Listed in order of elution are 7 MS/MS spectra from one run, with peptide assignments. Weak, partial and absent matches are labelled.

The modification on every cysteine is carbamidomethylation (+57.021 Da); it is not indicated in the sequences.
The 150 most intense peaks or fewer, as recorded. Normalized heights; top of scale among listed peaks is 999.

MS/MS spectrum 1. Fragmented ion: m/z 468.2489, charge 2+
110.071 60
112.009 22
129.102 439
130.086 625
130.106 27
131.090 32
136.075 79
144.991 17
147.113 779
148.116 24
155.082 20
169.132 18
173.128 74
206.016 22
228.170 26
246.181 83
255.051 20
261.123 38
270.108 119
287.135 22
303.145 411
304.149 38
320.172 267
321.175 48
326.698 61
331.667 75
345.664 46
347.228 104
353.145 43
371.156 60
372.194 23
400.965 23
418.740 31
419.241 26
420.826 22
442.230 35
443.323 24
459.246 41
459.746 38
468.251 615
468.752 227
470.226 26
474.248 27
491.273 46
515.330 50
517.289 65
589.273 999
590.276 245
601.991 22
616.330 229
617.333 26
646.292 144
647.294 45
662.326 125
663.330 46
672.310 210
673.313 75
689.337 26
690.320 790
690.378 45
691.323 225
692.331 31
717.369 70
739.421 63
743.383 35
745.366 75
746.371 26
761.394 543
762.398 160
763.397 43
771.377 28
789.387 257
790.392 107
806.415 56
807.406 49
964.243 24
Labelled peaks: 589.273 (b5); 690.320 (b6); 147.113 (y1); 130.086 (y1-NH3); 468.251 (precursor²⁺); 761.394 (a7); 129.102 (y1-H2O); 303.145 (b2-NH3); 320.172 (b2); 789.387 (b7); 590.276 (b5 isotope); 616.330 (y6); 468.752 (precursor²⁺ isotope); 691.323 (b6 isotope); 672.310 (b6-H2O); 762.398 (a7 isotope); 662.326 (a6); 270.108 (int PGD); 790.392 (b7 isotope); 347.228 (y3); 246.181 (y2); 136.075 (Imm-Y); 673.313 (b6-H2O isotope); 371.156 (int PGDT); 321.175 (b2 isotope); 345.664 (b6²⁺); 663.330 (a6 isotope); 763.397 (a7 2nd isotope); 459.246 (precursor-H2O²⁺); 459.746 (precursor-H2O²⁺ isotope); 304.149 (b2-NH3 isotope); 131.090 (y1-NH3 isotope); 692.331 (b6 2nd isotope); 771.377 (b7-H2O); 474.248 (b4); 130.106 (y1-H2O isotope); 470.226 (int PGDTV); 228.170 (y2-H2O); 617.333 (y6 isotope); 148.116 (y1 isotope); 155.082 (int PG)
Matches:
1. YRPGDTVK [confident, 99%]
Calculated mass: 934.4872 Da | Matched intensity: 85% | Termini: one end was not made by the enzyme | Order not fixed by the main ion series: Y1-R2, P3-G4

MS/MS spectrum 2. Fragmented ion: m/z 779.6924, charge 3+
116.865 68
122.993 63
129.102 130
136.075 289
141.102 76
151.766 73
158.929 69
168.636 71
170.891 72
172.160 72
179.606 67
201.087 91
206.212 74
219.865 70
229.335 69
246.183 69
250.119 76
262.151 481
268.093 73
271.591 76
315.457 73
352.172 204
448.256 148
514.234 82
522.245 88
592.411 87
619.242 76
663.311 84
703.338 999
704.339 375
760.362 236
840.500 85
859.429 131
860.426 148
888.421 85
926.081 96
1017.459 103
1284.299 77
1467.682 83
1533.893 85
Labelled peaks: none
Matches: no peptide assigned

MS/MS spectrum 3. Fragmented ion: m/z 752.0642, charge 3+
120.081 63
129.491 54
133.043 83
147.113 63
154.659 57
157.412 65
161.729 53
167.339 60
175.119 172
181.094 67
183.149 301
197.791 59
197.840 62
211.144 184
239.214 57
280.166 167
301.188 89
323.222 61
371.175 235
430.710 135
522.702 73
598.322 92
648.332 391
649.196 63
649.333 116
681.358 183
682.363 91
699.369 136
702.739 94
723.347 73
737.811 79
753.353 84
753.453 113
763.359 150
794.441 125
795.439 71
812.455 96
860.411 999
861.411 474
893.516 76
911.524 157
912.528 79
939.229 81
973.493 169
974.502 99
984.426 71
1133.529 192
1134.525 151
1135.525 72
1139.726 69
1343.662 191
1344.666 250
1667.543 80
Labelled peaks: 860.411 (y8); 861.411 (y8 isotope); 648.332 (y6); 183.149 (int PI-CO); 1344.666 (y12 isotope); 371.175 (int PIC); 1133.529 (y10); 1343.662 (y12); 211.144 (int PI); 681.358 (b7-H2O); 175.119 (y1); 973.493 (y9); 911.524 (b9); 1134.525 (y10 isotope); 763.359 (y7); 699.369 (b7); 430.710 (y8²⁺); 794.441 (b8-H2O); 649.333 (y6 isotope); 974.502 (y9 isotope); 812.455 (b8); 598.322 (b6); 682.363 (b7-H2O isotope); 133.043 (Imm-C(cam)); 912.528 (b9 isotope); 893.516 (b9-H2O); 1135.525 (y10 2nd isotope); 795.439 (b8-H2O isotope)
Matches:
1. PATLSQTIVPICLPDSGLSER [confident, 99%]
Calculated mass: 2253.1675 Da | Matched intensity: 75% | Order not fixed by the main ion series: P1-Q6, P10-I11, S16-E20

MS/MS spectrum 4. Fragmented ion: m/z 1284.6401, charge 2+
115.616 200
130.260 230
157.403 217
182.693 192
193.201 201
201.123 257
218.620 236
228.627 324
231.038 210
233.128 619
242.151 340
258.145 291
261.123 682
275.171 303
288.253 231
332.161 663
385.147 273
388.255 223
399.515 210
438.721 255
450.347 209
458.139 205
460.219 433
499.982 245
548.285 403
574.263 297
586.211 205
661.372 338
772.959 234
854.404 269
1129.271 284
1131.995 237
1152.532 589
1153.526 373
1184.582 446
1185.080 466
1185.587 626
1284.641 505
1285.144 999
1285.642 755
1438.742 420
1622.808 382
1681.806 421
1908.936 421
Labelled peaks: 1285.144 (precursor²⁺ isotope); 1285.642 (precursor²⁺ 2nd isotope); 332.161 (int PYA); 1185.587 (y20²⁺ 2nd isotope); 1284.641 (precursor²⁺); 1185.080 (y20²⁺ isotope); 1184.582 (y20²⁺); 460.219 (int PYAQ); 1681.806 (y14); 1908.936 (y16); 1438.742 (y12); 548.285 (y4); 661.372 (y5); 275.171 (y2); 574.263 (int PYAQN); 258.145 (y2-NH3); 201.123 (b2); 388.255 (y3)
Matches:
1. SLPYAQNIQDQLSGLQELCLQK plus a sodium ion in place of a proton (+21.982 Da), site not determined [tentative, 40%]

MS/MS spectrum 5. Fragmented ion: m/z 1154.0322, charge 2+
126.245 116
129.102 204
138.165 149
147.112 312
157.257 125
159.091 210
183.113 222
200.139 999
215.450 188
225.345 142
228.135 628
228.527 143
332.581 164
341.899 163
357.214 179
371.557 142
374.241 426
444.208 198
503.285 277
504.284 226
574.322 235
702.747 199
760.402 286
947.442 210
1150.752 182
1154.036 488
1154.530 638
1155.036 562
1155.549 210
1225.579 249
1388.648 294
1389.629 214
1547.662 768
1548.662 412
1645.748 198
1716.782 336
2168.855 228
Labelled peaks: 200.139 (a2); 1547.662 (b13); 1154.530 (precursor²⁺ isotope); 228.135 (b2); 1155.036 (precursor²⁺ 2nd isotope); 1154.036 (precursor²⁺); 374.241 (y3); 1548.662 (b13 isotope); 1716.782 (y14); 147.112 (y1); 1388.648 (y11); 760.402 (y6); 503.285 (y4); 1225.579 (y10); 574.322 (y5); 159.091 (Imm-W); 129.102 (y1-H2O); 1645.748 (y13); 444.208 (b4); 357.214 (y3-NH3)
Matches:
1. NLTDFAEQYSIQDWAENLK + a sodium ion in place of a proton (+21.982 Da) (site open) [fairly confident, 90%]

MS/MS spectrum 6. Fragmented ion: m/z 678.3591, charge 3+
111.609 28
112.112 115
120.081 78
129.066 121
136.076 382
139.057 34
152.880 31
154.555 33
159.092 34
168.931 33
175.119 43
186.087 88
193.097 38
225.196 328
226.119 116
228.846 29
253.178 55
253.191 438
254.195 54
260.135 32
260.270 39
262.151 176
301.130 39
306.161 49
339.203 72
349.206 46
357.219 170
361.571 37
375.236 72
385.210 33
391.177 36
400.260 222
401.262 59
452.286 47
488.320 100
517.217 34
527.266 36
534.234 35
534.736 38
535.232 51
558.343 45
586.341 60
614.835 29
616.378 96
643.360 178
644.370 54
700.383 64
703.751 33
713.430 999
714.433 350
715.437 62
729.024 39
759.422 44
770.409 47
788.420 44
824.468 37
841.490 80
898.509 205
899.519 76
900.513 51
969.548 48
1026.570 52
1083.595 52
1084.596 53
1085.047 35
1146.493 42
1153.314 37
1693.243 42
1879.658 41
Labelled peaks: 713.430 (y6); 253.191 (b2); 136.076 (Imm-Y); 714.433 (y6 isotope); 225.196 (a2); 400.260 (b3); 898.509 (y8); 643.360 (b5); 262.151 (y2); 357.219 (y6²⁺); 129.066 (int GA); 226.119 (int QP); 112.112 (a1); 488.320 (y4); 616.378 (y5); 186.087 (int GQ); 841.490 (y7); 120.081 (Imm-F); 899.519 (y8 isotope); 339.203 (int PQL); 375.236 (y3); 700.383 (b6); 715.437 (y6 2nd isotope); 586.341 (b4); 401.262 (b3 isotope); 254.195 (b2 isotope); 1084.596 (y11 isotope); 1026.570 (y10); 1083.595 (y11); 969.548 (y9); 452.286 (int PQLI); 558.343 (a4); 175.119 (y1); 301.130 (int WGG); 824.468 (y7-NH3); 391.177 (int FWG); 159.092 (Imm-W)
Matches:
1. [Delta:H(2)C(2)]-LLFWGGSYGGAGQPQLISR [fairly confident, 90%]
Calculated mass: 2032.0530 Da | Matched intensity: 81% | Order not fixed by the main ion series: L1-L2, S7-Y8

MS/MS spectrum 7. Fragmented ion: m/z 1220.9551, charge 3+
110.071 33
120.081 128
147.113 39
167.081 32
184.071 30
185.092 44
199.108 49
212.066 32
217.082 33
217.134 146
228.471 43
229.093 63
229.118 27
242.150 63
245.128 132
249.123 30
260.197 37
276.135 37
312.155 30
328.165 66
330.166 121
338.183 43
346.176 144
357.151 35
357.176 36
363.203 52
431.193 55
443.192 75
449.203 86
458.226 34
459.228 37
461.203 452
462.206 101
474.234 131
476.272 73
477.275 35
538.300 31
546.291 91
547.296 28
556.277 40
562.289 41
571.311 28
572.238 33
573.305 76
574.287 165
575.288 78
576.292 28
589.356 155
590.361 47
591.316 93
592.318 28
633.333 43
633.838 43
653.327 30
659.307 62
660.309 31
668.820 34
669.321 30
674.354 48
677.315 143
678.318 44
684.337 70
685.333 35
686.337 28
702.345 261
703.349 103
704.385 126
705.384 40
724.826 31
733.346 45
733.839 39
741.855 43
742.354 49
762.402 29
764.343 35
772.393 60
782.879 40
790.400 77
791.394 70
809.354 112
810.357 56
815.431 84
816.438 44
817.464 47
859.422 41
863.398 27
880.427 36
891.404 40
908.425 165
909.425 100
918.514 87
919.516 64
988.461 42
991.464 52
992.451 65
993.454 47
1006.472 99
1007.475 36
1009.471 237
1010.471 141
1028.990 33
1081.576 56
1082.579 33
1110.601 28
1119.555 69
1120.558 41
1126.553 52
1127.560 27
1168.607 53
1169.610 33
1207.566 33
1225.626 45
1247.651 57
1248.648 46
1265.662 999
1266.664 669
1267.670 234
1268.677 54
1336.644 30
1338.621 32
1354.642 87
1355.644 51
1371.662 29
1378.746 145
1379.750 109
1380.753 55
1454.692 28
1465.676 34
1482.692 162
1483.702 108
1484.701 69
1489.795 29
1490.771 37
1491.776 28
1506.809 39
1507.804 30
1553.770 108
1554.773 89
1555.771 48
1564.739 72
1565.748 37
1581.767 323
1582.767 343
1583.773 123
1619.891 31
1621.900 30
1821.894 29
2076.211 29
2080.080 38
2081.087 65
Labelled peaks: 1265.662 (y11); 1266.664 (y11 isotope); 461.203 (int PFTD); 1582.767 (b14 isotope); 1581.767 (b14); 702.345 (int PFTDLQ); 1009.471 (b9); 1267.670 (y11 2nd isotope); 574.287 (int PFTDL); 908.425 (b8); 1482.692 (b13); 589.356 (y5); 217.134 (int PF-CO); 1378.746 (y12); 346.176 (int PTF); 677.315 (int PSYTLD); 1010.471 (b9 isotope); 245.128 (int PF); 474.234 (int PTFQ); 120.081 (Imm-F); 704.385 (y6); 1583.773 (b14 2nd isotope); 330.166 (int TDL); 809.354 (b7); 1379.750 (y12 isotope); 1553.770 (a14); 1483.702 (b13 isotope); 703.349 (int PFTDLQ isotope); 462.206 (int PFTD isotope); 909.425 (b8 isotope); 1554.773 (a14 isotope); 1354.642 (b12); 918.514 (y8); 449.203 (int PSYT); 575.288 (int PFTDL isotope); 573.305 (int PTFQV); 476.272 (y4); 1564.739 (b14-NH3); 1484.701 (b13 2nd isotope); 328.165 (int PTF-H2O); 2081.087 (y18 isotope); 992.451 (b9-NH3); 919.516 (y8 isotope); 229.093 (b2); 242.150 (int LQ); 1247.651 (y11-H2O); 810.357 (b7 isotope); 1081.576 (y9); 1380.753 (y12 2nd isotope); 1268.677 (y11 3rd isotope); 1168.607 (y10); 991.464 (b9-H2O); 1355.644 (b12 isotope); 742.354 (b13²⁺ isotope); 199.108 (int TP); 1555.771 (a14 2nd isotope); 817.464 (y7); 590.361 (y5 isotope); 993.454 (b9-NH3 isotope); 1248.648 (y11-H2O isotope); 733.346 (b13-NH3²⁺); 678.318 (int PSYTLD isotope); 185.092 (int PS); 633.333 (y11²⁺); 633.838 (y11²⁺ isotope); 741.855 (b13²⁺); 338.183 (int SIH); 562.289 (int PSYTL); 891.404 (b8-NH3); 705.384 (y6 isotope); 782.879 (b14-NH3²⁺); 1506.809 (y13); 147.113 (y1); 2080.080 (y18); 276.135 (int FQ); 1565.748 (b14-NH3 isotope); 260.197 (y2); 357.176 (int DLQ); 880.427 (a8); 357.151 (b3); 477.275 (y4 isotope); 668.820 (b12-H2O²⁺); 458.226 (int TDLQ); 1465.676 (b13-NH3); 1207.566 (b11); 1169.610 (y10 isotope); 1082.579 (y9 isotope); 110.071 (Imm-H); 217.082 (int TD); 167.081 (int PS-H2O); 212.066 (b2-NH3); 1619.891 (y14); 1507.804 (y13 isotope); 669.321 (b12-H2O²⁺ isotope); 312.155 (int TDL-H2O); 249.123 (int TF); 1336.644 (b12-H2O); 1489.795 (y13-NH3); 576.292 (int PFTDL 2nd isotope); 229.118 (int DL)
Matches:
1. NNQN[Deamidated]SIHVTPTFQVPFTDLQIPSYTLDLSEIK [fairly confident, 95%]
Calculated mass: 3659.8359 Da | Matched intensity: 81% | Order not fixed by the main ion series: N4-H7, P10-T11, P15-D18, S29-E30

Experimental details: The proteins had been digested by trypsin. Data acquired on Q Exactive.